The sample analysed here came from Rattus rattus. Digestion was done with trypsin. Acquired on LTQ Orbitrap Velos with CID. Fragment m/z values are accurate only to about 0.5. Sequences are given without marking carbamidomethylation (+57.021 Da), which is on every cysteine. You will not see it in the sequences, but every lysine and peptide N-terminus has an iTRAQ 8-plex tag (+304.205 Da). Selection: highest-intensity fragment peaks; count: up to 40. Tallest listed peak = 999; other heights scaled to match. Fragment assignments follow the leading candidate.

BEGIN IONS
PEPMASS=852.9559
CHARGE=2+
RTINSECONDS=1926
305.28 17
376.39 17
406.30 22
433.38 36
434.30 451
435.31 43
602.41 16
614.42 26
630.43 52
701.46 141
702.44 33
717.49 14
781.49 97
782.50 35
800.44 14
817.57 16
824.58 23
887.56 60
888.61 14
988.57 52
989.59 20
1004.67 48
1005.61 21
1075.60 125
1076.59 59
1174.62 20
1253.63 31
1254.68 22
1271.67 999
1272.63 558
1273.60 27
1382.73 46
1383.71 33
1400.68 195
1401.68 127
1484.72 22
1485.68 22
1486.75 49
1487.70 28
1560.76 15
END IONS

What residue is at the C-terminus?
Arginine, symbol R.

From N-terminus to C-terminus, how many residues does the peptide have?
14 residues in total.

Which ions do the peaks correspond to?
y6 614.42 | y7 +S 701.46 | y9 +GE 887.56 | y10 +T 988.57 | y11 +S 1075.60 | y12 +V 1174.62 | y13 +P 1271.67 | b1 +E 434.30 | b3 +PV 630.43 | b4 +S 717.49 | b7 +TGE 1004.67 | y13-H2O 1253.63 | b5-H2O 800.44 | a1 406.30 | a3 602.41 | b1 isotope 435.31 | y7 isotope 702.44 | y9 isotope 888.61 | y10 isotope 989.59 | b7 isotope 1005.61 | y11 isotope 1076.59 | y13 isotope 1272.63

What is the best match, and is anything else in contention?
EPVSTGESGPVSVR
ID confidence: 0.99